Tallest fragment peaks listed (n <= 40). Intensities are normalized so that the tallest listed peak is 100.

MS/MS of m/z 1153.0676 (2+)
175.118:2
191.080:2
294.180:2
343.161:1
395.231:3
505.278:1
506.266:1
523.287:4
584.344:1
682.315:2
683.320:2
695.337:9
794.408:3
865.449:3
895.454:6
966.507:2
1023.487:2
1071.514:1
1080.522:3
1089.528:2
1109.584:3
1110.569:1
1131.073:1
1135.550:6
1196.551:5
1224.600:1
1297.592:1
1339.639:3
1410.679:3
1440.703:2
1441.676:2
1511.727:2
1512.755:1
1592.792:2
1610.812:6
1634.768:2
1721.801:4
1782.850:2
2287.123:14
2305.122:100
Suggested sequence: LKQDVSH[Carbamidomethyl]TDDTITVGDQTFK
Confidence in the match: fairly high
Theoretical neutral mass: 2304.1234 Da; Precursor mass error: -1.2 ppm; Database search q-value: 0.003; Protein match: Glyceraldehyde-3-phosphate dehydrogenase 2 (gap2, A0ABY3Z951); Observed mass: 2304.121 Da; Residues whose order the peaks leave open: L1-V5, G15-D16, F19-K20
Annotation:
175.118:2 n/a
191.080:2 n/a
294.180:2 y2
343.161:1 internal QDV
395.231:3 y3
505.278:1 y4-H2O
506.266:1 y4-NH3
523.287:4 y4
584.344:1 b5
682.315:2 n/a
683.320:2 n/a
695.337:9 y6
794.408:3 y7
865.449:3 b7
895.454:6 y8
966.507:2 b8
1023.487:2 y18-H2O 2+
1071.514:1 b19-NH3 2+
1080.522:3 n/a
1089.528:2 n/a
1109.584:3 y10
1110.569:1 n/a
1131.073:1 n/a
1135.550:6 n/a
1196.551:5 b10
1224.600:1 y11
1297.592:1 b11
1339.639:3 y12
1410.679:3 b12
1440.703:2 y13
1441.676:2 n/a
1511.727:2 b13
1512.755:1 n/a
1592.792:2 b14-H2O
1610.812:6 b14
1634.768:2 y14
1721.801:4 y15
1782.850:2 b16
2287.123:14 n/a
2305.122:100 p

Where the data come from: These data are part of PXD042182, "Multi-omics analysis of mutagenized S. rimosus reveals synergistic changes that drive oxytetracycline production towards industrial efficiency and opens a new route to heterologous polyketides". The origin of the sample is Streptomyces rimosus subsp. rimosus. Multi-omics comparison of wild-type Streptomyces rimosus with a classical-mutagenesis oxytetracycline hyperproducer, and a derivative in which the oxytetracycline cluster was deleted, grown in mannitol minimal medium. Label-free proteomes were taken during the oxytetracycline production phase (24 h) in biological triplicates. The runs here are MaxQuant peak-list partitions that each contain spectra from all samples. Conditions of this sample: material: cells. Enzyme: trypsin. Mass spectrometer: Q Exactive HF. Peaks come from MaxQuant's processed lists, in which most multiply charged fragments are given as 1+.